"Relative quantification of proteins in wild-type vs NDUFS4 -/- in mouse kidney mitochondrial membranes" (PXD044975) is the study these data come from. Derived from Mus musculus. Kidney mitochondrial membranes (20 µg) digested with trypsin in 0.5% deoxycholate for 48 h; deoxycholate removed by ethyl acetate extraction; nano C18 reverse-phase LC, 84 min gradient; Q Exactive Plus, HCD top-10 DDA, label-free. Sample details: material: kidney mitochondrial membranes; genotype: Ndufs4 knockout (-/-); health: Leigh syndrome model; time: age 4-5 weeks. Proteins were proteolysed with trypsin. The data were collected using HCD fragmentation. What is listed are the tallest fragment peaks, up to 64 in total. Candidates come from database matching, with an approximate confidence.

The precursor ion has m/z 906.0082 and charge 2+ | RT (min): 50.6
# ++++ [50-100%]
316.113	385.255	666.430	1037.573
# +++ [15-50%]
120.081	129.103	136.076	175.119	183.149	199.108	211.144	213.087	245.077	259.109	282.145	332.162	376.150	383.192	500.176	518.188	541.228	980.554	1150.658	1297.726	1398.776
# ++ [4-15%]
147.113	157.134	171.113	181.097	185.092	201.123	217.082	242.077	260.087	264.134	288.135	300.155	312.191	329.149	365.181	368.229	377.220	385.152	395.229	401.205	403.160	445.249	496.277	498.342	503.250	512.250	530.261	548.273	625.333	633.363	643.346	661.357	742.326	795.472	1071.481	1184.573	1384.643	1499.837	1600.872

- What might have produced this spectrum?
  LPTTTFIGGQEPALPLR
Certainty: high

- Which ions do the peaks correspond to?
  {"1037.573": "y(10)+", "666.430": "y(6)+", "385.255": "y(3)+", "1150.658": "y(11)+", "1297.726": "y(12)+", "282.145": "internal-PTT-H2O", "183.149": "a(2)+", "175.119": "y(1)+", "211.144": "b(2)+", "120.081": "F immonium", "980.554": "y(9)+", "1398.776": "y(13)+", "199.108": "internal-PT", "661.357": "b(6)+", "496.277": "b(5)-H2O+", "401.205": "internal-PTTT", "368.229": "y(3)-NH3+", "548.273": "internal-PTTTF", "795.472": "y(7)+", "300.155": "internal-PTT", "643.346": "b(6)-H2O+", "171.113": "internal-IG", "312.191": "b(3)+", "1600.872": "y(15)+", "395.229": "b(4)-H2O+", "181.097": "internal-PT-H2O", "633.363": "a(6)+", "498.342": "y(4)+"}

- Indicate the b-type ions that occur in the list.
  b2, b3 and b6.